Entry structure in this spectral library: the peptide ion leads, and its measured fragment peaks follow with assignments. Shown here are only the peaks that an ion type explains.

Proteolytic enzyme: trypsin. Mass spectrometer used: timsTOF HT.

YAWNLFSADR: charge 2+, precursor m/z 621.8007
448.217 37 y4
504.757 11 y8++
535.232 9 b4
540.269 7 y9++
595.283 80 y5
613.281 5 precursor-NH3++
631.286 8 b5-NH3
648.313 20 b5
708.371 72 y6
805.384 9 y7-NH3
822.412 52 y7
991.476 20 y8-NH3
1008.491 100 y8
1242.591 37 precursor
Chance of being right: 99%

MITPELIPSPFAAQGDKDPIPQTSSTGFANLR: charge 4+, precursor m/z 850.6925
327.164 11 internal PQT
340.187 22 internal PEL
346.177 26 b3
441.233 14 internal ITPE
453.269 35 internal PELI
473.284 21 y4
572.274 14 b5
620.353 28 y5
677.377 62 y6
685.358 52 b6
778.420 33 y7
798.445 77 b7
865.451 63 y8
952.486 48 y9
982.524 17 b9
1052.528 99 y30+++
1163.583 11 y11-H2O
1181.588 27 y11
1260.627 100 y12-H2O
1278.641 12 y12
1297.686 10 b12
1894.949 11 b18-NH3
1911.957 31 b18
2009.001 23 b19
2031.996 10 y19
2094.102 15 a20
2103.056 42 y20
2122.091 75 b20
2418.213 17 y23
2584.289 20 y25-H2O
2602.301 66 y25
Chance of being right: 99%

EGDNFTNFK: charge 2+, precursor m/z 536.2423
284.090 5 b3-H2O
294.182 17 y2
391.196 9 y3-NH3
398.130 17 b4-H2O
399.114 7 b4-NH3
408.226 30 y3
492.247 7 y4-NH3
509.272 100 y4
545.200 20 b5-H2O
638.333 7 y5-H2O
646.248 7 b6-H2O
656.341 69 y5
753.359 18 y6-NH3
770.382 31 y6
868.383 8 y7-NH3
885.409 16 y7
942.430 21 y8
1071.474 7 precursor
Chance of being right: 99%

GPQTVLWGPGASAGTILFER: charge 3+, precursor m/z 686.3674
283.141 7 b3
313.151 6 internal PGAS
327.166 6 internal PQT
366.177 6 b4-H2O
384.187 14 b4
451.230 18 y3
455.265 10 a5
465.245 24 b5-H2O
483.254 9 b5
564.313 65 y4
578.331 18 b6-H2O
579.316 9 b6-NH3
596.339 27 b6
600.821 32 y12-H2O++
629.334 20 y13-H2O++
677.400 57 y5
754.419 7 a7
764.409 18 b7-H2O
778.445 34 y6
782.421 23 b7
817.447 5 y7-H2O
828.454 6 y16-H2O++
835.469 100 y7
839.447 9 b8
888.508 7 y8-H2O
906.498 32 y8
975.530 6 y9-H2O
993.525 27 b10
993.535 44 y9
1121.590 11 y11
1218.650 79 y12
1275.666 5 y13
1443.739 26 y14-H2O
1461.762 20 y14
1556.828 10 y15-H2O
Chance of being right: 99%